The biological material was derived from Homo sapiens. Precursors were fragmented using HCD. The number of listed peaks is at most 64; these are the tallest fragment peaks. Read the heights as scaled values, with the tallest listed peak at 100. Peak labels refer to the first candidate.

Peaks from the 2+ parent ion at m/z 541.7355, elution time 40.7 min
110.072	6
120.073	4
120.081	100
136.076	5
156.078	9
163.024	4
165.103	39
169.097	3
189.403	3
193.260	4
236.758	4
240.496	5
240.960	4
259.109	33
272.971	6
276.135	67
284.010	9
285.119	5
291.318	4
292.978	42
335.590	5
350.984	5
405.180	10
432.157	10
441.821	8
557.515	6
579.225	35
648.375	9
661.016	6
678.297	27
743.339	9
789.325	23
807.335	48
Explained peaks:
* 110.072 = imm. H
* 120.081 = imm. F
* 156.078 = y1
* 259.109 = b2-NH3
* 276.135 = b2
* 285.119 = y2
* 405.180 = b3
* 432.157 = y3
* 579.225 = y4
* 678.297 = y5
* 743.339 = y6-CH4SO
* 789.325 = y6-H2O
* 807.335 = y6
Candidate: FQEVFM(ox)EH [0.99]
Theoretical neutral mass: 1081.4539 Da; Bond coverage: 6 of 7; Protein match: Macrophage scavenger receptor types I and II (MSR1, P21757); Location: 110-117; Protein's organism: Homo sapiens